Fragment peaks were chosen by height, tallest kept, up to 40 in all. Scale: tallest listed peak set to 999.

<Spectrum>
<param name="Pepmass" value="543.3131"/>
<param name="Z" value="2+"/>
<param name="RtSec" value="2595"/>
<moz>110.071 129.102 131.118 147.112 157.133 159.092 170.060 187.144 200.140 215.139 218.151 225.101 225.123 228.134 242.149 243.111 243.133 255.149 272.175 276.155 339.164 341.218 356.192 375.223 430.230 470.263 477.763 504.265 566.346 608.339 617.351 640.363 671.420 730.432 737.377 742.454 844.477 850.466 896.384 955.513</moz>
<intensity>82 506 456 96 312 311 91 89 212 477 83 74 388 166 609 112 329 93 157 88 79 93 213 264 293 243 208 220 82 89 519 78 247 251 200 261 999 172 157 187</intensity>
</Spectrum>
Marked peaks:
y1: 147.112
y2: 276.155
y3: 375.223
y4: 504.265
y5: 617.351
y6: 730.432
y7: 844.477
b2: 242.149
b3: 356.192
y1-H2O: 129.102
y8-NH3: 955.513
y8-H2O(2+): 477.763
b2-NH3: 225.123
b3-NH3: 339.164
int. NI-CO: 200.140
int. LE-CO: 215.139
int. NI: 228.134
int. LE: 243.133
int. NIL: 341.218
int. NILE: 470.263
Sequence: LQNILEVEK
Certainty: almost certain, 99%
Formula: C48H84N12O16; Precursor error: -1.1 ppm; Intensity explained: 64%; Cleavages seen: 7 of 8; Source protein: Glycolipid transfer protein (GLTP, Q9NZD2); Residues: 70-78; Taxon: Homo sapiens; Neutral mass: 1084.612 Da; Stretches of unproven order: L1-Q2

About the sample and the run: Sample source (organism): Homo sapiens. Fragmentation = HCD.